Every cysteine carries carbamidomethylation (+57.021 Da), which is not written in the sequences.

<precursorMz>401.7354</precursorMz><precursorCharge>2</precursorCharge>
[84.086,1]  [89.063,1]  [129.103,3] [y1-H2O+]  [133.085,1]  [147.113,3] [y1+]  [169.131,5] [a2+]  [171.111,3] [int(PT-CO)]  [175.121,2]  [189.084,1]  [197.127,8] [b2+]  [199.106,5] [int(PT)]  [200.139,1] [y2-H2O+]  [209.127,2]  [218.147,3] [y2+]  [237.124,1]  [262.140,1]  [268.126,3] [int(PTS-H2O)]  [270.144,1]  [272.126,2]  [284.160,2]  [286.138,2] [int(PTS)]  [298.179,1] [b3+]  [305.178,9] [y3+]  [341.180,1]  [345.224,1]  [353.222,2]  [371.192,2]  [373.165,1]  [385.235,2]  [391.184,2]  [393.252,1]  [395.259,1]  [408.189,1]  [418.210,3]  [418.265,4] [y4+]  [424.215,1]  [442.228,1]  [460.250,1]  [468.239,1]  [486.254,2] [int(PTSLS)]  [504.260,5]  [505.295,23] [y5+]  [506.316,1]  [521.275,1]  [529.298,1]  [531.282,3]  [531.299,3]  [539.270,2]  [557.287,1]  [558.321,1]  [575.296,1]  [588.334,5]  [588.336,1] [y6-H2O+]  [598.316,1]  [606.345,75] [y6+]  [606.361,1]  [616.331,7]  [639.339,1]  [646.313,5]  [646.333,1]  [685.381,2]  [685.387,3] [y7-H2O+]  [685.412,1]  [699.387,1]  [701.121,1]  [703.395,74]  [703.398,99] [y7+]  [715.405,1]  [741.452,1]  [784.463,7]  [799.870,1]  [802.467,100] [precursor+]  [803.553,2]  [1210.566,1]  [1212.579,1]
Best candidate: VPTSLSAK
Match confidence: 99%
Molecular formula: C35H63N9O12 | Calculated mass: 801.4596 Da | Mass error: -4.2 ppm | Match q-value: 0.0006 | Precursor neutral mass: 801.456 Da

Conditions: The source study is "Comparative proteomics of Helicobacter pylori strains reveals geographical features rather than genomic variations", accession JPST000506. Enzyme used for proteolysis: trypsin.